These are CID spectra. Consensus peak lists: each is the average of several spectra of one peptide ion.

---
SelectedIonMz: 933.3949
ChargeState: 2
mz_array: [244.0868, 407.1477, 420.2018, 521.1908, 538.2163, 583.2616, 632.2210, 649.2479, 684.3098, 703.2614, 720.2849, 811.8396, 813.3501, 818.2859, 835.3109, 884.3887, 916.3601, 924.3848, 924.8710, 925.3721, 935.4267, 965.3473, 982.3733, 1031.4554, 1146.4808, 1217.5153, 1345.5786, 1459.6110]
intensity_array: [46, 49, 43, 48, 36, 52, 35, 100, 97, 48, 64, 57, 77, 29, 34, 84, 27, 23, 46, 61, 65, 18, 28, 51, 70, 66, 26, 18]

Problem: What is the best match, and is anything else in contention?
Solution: {"DQYNQADFAETYSDAK": "very strong, 99%"}

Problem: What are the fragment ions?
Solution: y_4 at 420.2018; y_5 at 583.2616; y_6 at 684.3098; y_7 at 813.3501; y_8 at 884.3887; y_9 at 1031.4554; y_10 at 1146.4808; y_11 at 1217.5153; y_12 at 1345.5786; y_13 at 1459.6110; y_14^2+ at 811.8396; b_2 at 244.0868; b_3 at 407.1477; b_4 at 521.1908; b_5 at 649.2479; b_6 at 720.2849; b_7 at 835.3109; b_8 at 982.3733; b_5-NH3 at 632.2210; b_6-NH3 at 703.2614; b_7-NH3 at 818.2859; b_8-NH3 at 965.3473; prec-H2O^2+ at 924.3848; prec-NH3^2+ at 924.8710; prec-NH3^2+ 13C at 925.3721

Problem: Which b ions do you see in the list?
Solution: b2, b3, b4, b5, b6, b7 and b8.

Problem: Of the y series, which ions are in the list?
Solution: y4, y5, y6, y7, y8, y9, y10, y11, y12, y13 and y14.

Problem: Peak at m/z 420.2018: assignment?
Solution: The peak at m/z 420.2018 belongs to y_4, i.e. the last 4 residues (SDAK), charge 1+.

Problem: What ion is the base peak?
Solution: The ion at m/z 649.2479 is b_5, corresponding to the first 5 residues (DQYNQ), charge 1+.